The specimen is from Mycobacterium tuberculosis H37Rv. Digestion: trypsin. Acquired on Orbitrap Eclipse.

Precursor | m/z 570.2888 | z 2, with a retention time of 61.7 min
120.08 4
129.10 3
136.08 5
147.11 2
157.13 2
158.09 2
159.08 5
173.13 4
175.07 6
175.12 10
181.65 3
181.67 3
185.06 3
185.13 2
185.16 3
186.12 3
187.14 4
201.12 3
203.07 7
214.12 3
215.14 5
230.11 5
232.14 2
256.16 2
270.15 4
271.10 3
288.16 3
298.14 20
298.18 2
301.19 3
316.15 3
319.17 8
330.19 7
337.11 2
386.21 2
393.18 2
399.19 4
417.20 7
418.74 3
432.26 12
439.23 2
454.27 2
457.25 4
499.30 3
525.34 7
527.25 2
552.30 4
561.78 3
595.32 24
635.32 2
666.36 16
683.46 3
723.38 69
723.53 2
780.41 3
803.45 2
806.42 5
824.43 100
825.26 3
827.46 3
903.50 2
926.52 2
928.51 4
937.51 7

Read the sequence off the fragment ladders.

For precursor m/z 570.2888 and charge 2+: neutral mass 1138.563 Da.

y series read C-terminus first; origin at water plus a proton (19.018):
y1 175.12: +156.10 = R
y2 232.14: +57.02 = G
y3 319.17: +87.03 = S
y4 432.26: +113.09 = L/I
y5 595.32: +163.06 = Y
y6 666.36: +71.04 = A
y7 723.38: +57.02 = G
y8 824.43: +101.05 = T
y9 937.51: +113.08 = L/I
From the last y ion up to MH+: 202.06 = a gap (could be A + M, or D + S, in either order)

Beginning at a proton (1.007), read the b ions from the N-terminus:
b2 203.07: +202.06 = a gap (could be A + M, or D + S, in either order)
b3 316.15: +113.08 = L/I
b4 417.20: +101.05 = T

Result: [gap 202.06]LTGAYLSGR, incomplete where a mass is shown. Each L may be isoleucine.

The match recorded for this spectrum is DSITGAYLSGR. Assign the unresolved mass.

DS accounts for the 202.06 gap (calc. 202.059).
Total: 1138.562 Da calculated, 1138.563 Da from the precursor.

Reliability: 0.99
Marked peaks:
- y1, 175.12
- y2, 232.14
- y3, 319.17
- y4, 432.26
- y5, 595.32
- y6, 666.36
- y7, 723.38
- y8, 824.43
- y9, 937.51
- b2, 203.07
- b3, 316.15
- b4, 417.20
- y1-NH3, 158.09
- y8-H2O, 806.42
- b2-H2O, 185.06
- b3-H2O, 298.14
- b4-H2O, 399.19
- b6-H2O, 527.25
- a2, 175.07
- a3, 288.16
- precursor-NH3^2, 561.78
- TG internal, 159.08
- SI-CO internal, 173.13
- IT-CO internal, 187.14
- SI internal, 201.12
- IT internal, 215.14
- TGA internal, 230.11
- TGAY internal, 393.18
- immonium Y, 136.08